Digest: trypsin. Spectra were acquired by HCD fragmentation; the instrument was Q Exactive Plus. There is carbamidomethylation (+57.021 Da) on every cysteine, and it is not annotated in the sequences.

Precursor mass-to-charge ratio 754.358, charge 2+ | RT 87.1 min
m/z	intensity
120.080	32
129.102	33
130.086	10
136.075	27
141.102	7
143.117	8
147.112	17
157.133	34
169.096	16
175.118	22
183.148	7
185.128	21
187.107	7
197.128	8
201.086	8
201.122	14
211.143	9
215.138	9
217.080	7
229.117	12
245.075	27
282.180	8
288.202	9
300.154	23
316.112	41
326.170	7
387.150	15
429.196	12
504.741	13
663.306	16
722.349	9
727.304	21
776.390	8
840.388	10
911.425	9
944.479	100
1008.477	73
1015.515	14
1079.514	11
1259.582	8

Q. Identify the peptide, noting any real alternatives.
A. ALDEAPAIFQ[Deamidated]EM[Oxidation]R
Estimated probability: 95%

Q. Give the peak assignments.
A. 944.479 -> y8-CH4SO, 1008.477 -> y8, 316.112 -> int. DEA, 157.133 -> a2, 120.080 -> F immonium, 300.154 -> b3, 175.118 -> y1, 727.304 -> y5, 185.128 -> b2, 663.306 -> y5-CH4SO, 1015.515 -> y9-CH4SO, 504.741 -> y8^2+, 429.196 -> b4, 1079.514 -> y9, 840.388 -> y6, 911.425 -> y7, 1259.582 -> y11-CH4SO, 282.180 -> int. PAI, 776.390 -> y6-CH4SO

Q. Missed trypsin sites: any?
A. There are none.

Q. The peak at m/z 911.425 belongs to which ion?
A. m/z 911.425 is identified as y7, representing the last 7 residues (AIFQEMR), charge 1+.

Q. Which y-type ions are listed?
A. y1, y5, y6, y7, y8 and y9.

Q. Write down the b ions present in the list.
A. b2, b3 and b4.